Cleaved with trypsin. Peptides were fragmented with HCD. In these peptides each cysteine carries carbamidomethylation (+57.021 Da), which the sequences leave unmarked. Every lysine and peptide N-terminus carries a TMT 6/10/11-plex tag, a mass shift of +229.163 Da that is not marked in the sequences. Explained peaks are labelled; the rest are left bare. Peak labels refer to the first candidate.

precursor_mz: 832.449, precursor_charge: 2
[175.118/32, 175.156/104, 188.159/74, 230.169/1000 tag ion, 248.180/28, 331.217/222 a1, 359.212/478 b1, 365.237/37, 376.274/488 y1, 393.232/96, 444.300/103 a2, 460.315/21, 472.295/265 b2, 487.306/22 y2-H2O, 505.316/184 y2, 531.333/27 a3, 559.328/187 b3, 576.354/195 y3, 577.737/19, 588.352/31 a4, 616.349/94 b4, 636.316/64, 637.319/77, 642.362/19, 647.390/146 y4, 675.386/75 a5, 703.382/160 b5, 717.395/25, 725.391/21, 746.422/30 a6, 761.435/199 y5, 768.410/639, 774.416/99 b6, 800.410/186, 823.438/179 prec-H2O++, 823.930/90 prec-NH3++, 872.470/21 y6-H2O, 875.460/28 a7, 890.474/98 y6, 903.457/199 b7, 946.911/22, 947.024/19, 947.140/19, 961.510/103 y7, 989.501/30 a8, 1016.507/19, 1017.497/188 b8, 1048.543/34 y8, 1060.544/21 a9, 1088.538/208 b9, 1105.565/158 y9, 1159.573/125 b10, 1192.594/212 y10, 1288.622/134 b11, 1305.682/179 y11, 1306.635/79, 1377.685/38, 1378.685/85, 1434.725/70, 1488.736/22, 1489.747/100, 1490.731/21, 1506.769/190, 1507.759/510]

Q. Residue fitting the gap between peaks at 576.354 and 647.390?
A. The difference is 71.036, which corresponds to alanine (A), residue mass 71.037.

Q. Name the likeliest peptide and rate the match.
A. ELSGSAENAAEK
Chance of being right: 0.99

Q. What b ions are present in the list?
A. b1, b2, b3, b4, b5, b6, b7, b8, b9, b10 and b11.

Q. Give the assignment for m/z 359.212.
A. That peak, m/z 359.212, is b1: the first residue (E), charge 1+.

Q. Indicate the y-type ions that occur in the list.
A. y1, y2, y3, y4, y5, y6, y7, y8, y9, y10 and y11.